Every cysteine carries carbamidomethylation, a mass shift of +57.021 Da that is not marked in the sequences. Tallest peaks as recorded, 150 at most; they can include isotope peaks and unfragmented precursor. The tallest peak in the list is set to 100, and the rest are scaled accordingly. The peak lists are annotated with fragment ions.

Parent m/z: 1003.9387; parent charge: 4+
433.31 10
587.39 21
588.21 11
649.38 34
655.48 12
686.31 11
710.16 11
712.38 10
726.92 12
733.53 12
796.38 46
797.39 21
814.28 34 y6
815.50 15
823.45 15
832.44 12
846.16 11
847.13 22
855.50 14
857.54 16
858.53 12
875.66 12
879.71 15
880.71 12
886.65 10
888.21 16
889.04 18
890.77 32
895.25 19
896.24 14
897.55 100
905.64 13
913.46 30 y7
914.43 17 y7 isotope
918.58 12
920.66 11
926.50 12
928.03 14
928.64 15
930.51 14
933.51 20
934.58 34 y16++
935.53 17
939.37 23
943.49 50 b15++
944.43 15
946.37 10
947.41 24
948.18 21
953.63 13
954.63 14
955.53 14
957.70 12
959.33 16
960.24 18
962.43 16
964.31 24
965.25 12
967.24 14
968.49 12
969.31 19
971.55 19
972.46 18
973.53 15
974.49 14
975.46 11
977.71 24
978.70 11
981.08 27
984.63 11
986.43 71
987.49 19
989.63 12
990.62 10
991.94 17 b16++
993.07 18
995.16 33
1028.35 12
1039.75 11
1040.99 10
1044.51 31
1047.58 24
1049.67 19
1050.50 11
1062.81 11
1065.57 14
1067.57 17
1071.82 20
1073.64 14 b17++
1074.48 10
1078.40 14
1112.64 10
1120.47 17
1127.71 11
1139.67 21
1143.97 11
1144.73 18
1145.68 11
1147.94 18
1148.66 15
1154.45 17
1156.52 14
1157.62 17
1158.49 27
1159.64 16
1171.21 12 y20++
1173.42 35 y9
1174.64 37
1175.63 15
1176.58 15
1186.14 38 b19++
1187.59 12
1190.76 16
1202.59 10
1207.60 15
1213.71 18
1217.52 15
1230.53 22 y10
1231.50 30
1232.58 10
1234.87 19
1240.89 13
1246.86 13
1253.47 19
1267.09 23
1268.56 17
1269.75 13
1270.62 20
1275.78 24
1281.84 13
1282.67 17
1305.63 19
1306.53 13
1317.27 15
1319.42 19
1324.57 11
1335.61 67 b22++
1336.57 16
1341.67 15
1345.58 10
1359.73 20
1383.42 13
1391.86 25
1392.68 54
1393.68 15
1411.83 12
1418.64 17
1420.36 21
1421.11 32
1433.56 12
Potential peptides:
1. EYMETQ(+0.98)MGPDYYYGRPYPQPAMIGPYVYDMETR (0.20)
2. EYMETQMGPDYYYGR(+0.98)PYPQPAMIGPYVYDMETR (0.15)
These differ only in where the modification sits.
Measured neutral mass: 4011.726 Da

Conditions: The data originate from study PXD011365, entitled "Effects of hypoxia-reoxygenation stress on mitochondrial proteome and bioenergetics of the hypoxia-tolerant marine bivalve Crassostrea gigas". Sampled organism(s): Magallana gigas. Conditions of this sample: material: gill mitochondria; extract: phosphoprotein-enriched mitochondrial proteins. For digestion, trypsin was used. Fragment tolerance: 0.5 m/z.